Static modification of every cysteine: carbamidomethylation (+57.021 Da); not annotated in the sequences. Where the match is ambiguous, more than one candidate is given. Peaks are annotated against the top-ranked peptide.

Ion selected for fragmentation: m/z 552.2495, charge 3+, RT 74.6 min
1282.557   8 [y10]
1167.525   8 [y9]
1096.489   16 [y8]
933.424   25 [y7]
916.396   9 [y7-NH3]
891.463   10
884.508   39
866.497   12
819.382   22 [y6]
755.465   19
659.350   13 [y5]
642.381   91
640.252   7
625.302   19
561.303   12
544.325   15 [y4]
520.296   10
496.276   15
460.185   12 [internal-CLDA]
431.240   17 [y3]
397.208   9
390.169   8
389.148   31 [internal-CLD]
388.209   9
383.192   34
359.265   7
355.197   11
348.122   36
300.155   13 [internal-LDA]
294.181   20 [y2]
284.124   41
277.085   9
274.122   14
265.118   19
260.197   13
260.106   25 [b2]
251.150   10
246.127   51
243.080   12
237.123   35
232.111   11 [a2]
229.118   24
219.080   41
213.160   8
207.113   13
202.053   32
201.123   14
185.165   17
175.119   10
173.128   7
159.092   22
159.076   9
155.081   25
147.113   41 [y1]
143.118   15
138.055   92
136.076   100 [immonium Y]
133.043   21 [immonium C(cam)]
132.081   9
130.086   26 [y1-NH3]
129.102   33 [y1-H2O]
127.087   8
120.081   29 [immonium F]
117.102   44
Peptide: VCLDAYNCDLHFK (confidence 0.99)
Modified residues: only the fixed ones; Monoisotopic mass: 1653.7279 Da; Precursor error: -0.8 ppm; Share of listed intensity explained: 34%; From protein: Heterogeneous nuclear ribonucleoprotein U (hnrnpub, A0A8C4DD42); Location: 216-228; Stretches of unproven order: V1-C2
Probably co-isolated: AM[Oxidation]ELPADVIK, 2+, precursor 551.80. Ions: b2 = 219.080, y2 = 260.197, b3 = 348.122, y3 = 359.265, y6 = 642.381, y7 = 755.465, y8 = 884.508

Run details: Source organism: Dicentrarchus labrax. Experimental condition: material: liver; time: 85 days of feeding. Peptides were generated by digestion with trypsin. Data acquired on Q Exactive.